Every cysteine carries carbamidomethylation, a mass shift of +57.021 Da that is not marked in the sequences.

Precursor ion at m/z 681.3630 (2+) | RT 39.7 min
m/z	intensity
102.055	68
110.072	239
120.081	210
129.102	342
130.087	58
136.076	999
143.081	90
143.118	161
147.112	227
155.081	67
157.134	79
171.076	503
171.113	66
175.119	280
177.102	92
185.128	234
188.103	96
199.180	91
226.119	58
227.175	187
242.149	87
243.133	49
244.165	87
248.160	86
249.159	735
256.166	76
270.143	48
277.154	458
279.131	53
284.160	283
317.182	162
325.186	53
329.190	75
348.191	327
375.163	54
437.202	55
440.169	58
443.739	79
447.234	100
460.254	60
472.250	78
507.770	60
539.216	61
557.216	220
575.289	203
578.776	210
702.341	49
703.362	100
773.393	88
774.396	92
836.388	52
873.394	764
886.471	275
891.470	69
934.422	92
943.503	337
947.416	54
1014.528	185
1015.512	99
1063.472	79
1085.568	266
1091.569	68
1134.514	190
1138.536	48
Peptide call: YLAAGPTIQYHK (0.99)
Modified residues: none | Intensity explained: 52% | Bonds covered: 7 of 11 | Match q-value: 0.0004 | Protein match: Vang-like protein 2 (VANGL2, Q9ULK5) | Organism: Homo sapiens | Order not shown by the fragments: Y1-L2, P6-I8, Y10-H11
Explained peaks:
136.076,immonium Y
249.159,a2
277.154,b2
129.102,y1-H2O
943.503,y8
348.191,b3
886.471,y7
1085.568,y10
110.072,immonium H
185.128,int LA
147.112,y1
575.289,y4
1014.528,y9
447.234,y3
143.081,int AA
242.149,int IQ
443.739,y7(2+)
157.134,int LA-CO
472.250,y8(2+)
256.166,int LAA
155.081,int GP
507.770,y9(2+)
130.087,y1-NH3
226.119,int AGP

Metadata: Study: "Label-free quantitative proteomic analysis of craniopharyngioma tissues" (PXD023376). The sample was taken from Homo sapiens. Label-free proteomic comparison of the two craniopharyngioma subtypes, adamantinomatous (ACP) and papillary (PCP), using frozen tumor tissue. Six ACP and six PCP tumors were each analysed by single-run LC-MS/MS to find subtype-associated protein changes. Enzyme used for proteolysis: trypsin. Instrument used: Q Exactive Plus. Fragmentation used: HCD.